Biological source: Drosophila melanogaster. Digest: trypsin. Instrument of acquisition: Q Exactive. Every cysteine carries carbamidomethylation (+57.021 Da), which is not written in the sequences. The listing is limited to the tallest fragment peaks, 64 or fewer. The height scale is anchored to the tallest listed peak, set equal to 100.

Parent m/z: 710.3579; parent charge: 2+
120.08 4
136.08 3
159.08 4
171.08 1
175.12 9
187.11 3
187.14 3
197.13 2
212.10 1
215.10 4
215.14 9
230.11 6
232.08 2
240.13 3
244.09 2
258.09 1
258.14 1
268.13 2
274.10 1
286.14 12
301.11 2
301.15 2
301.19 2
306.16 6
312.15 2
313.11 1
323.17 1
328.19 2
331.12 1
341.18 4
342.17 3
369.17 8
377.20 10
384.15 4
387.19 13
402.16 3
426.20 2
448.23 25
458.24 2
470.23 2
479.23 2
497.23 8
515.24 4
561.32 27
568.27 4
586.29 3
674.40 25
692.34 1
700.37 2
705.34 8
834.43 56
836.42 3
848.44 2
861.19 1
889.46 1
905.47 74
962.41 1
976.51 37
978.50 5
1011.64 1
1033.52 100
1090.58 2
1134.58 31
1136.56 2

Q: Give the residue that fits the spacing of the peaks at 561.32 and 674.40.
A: The separation is 113.08, consistent with leucine or isoleucine (L/I) at residue mass 113.08.

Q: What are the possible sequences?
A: GDLTGAACILAAMR (99%)

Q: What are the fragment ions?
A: 1033.52 y10, 905.47 y8, 834.43 y7, 976.51 y9, 1134.58 y11, 561.32 y5, 448.23 y4, 674.40 y6, 387.19 b4, 286.14 b3, 377.20 y3, 175.12 y1, 215.14 int. LT, 497.23 b6-H2O, 369.17 b4-H2O, 306.16 y2, 230.11 int. TGA, 159.08 int. TG, 568.27 b7-H2O, 515.24 b6, 586.29 b7, 187.14 int. LT-CO, 426.20 b5-H2O, 301.15 int. TGAA, 197.13 int. LT-H2O, 232.08 int. AC, 458.24 int. ACIL, 268.13 b3-H2O, 212.10 int. TGA-H2O, 258.14 a3

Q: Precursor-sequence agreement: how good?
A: Calc. m/z 710.3578, error +0.2 ppm.

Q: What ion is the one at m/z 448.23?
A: For m/z 448.23, the assignment is y4: the last 4 residues (AAMR), charge 1+.

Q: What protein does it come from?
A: Cytosol aminopeptidase (S-Lap3, Q961W5), residues 315 to 328.